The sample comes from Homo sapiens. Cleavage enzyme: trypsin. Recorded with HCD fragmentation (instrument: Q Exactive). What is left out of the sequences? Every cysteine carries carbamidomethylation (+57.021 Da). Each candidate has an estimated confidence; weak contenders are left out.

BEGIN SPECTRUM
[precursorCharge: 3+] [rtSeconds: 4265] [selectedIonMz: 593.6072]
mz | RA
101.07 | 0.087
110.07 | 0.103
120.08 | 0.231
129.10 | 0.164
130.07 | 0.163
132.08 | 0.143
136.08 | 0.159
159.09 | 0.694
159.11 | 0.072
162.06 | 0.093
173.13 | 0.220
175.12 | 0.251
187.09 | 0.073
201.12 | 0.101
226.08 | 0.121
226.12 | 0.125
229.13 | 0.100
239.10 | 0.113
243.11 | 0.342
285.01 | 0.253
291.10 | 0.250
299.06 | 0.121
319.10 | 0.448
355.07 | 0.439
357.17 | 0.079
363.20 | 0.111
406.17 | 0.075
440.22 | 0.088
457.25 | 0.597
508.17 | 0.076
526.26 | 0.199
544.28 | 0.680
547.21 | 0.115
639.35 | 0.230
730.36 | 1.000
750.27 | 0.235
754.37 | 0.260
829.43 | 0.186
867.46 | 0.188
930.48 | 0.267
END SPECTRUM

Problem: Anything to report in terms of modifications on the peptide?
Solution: None to report.

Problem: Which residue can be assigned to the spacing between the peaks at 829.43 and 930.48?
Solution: The match is threonine (T): gap 101.05, residue mass 101.05.

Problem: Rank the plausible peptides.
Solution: NQYDNDVTVWSPQGR
Confidence: near certain, 99%

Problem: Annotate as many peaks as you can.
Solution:
175.12 → y1
457.25 → y4
229.13 → y4++
544.28 → y5
730.36 → y6
829.43 → y7
930.48 → y8
243.11 → b2
406.17 → b3
750.27 → b6
440.22 → y4-NH3
357.17 → y6-NH3++
226.08 → b2-NH3
173.13 → int VT-CO
201.12 → int VT
226.12 → int PQ
508.17 → int YDND
101.07 → immonium Q
136.08 → immonium Y
159.09 → immonium W